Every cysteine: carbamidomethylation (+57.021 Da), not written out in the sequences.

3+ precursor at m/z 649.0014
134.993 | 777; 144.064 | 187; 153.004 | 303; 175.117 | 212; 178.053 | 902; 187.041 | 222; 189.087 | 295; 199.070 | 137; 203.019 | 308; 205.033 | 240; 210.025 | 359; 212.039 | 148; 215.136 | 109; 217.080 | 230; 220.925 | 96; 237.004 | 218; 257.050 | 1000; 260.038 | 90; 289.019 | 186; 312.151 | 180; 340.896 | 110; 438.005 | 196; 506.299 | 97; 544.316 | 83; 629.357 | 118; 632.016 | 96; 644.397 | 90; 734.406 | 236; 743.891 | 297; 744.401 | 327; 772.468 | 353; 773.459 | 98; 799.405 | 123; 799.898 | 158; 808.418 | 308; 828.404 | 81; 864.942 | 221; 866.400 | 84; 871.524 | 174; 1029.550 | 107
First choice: DTLENDEEKVGAEIVKR
Match confidence: confident
Modified residues: none
Elemental formula: C81H137N23O32
Precursor error: +1.2 ppm
Cleavages seen: 8 of 16
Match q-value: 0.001
Precursor neutral mass: 1943.982 Da
Order not shown by the fragments: D1-T2, N5-D6, E7-K9, G11-A12, E13-K16
Peak labels: y(7) at 772.468; y(14)++ at 808.418; y(13)++ at 743.891; a(2) at 189.087; b(2) at 217.080; y(15)++ at 864.942; y(1) at 175.117; b(3)-H2O at 312.151; y(8) at 871.524; y(14)-NH3++ at 799.898; b(2)-H2O at 199.070; y(14)-H2O++ at 799.405; y(11)++ at 629.357; y(5) at 644.397

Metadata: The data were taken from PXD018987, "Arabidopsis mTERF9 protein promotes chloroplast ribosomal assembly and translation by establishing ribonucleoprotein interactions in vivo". The sample was sourced from Arabidopsis thaliana. Enzyme used for proteolysis: trypsin. Run on Q Exactive.